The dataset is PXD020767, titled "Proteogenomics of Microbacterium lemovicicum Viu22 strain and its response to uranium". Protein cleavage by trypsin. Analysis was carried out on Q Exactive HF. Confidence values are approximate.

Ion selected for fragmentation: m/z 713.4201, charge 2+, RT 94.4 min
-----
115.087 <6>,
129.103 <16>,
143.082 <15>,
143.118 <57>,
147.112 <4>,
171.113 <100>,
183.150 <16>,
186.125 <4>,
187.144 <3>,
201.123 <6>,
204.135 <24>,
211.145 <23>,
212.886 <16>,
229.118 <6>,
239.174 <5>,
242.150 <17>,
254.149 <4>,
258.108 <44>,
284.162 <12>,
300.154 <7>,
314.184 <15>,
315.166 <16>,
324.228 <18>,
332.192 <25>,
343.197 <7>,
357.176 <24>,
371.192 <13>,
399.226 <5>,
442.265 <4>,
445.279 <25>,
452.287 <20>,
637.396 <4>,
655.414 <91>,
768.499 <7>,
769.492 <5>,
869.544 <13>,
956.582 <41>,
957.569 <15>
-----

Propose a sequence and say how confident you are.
{"VAADLSTLPLLQGK": "confident"}

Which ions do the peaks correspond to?
115.087,internal AA-CO
129.103,y1-H2O+
143.082,internal AA
143.118,a2+
147.112,y1+
171.113,b2+
183.150,internal LP-CO
186.125,y2-H2O+
201.123,internal LS
204.135,y2+
211.145,internal LP
229.118,internal DL
242.150,b3+
258.108,internal AAD
300.154,internal ADL
314.184,y3-H2O+
315.166,y3-NH3+
324.228,internal LPL
332.192,y3+
357.176,b4+
371.192,internal AADL
399.226,internal STLP
445.279,y4+
452.287,internal PLLQ
655.414,y6+
768.499,y7+
869.544,y8+
956.582,y9+

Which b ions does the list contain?
b2, b3 and b4.

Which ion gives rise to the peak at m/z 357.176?
m/z 357.176 is assigned as b4+, that is, the first 4 residues (VAAD), charge 1+.

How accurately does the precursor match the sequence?
Calculated m/z: 713.4192; error: +1.2 ppm.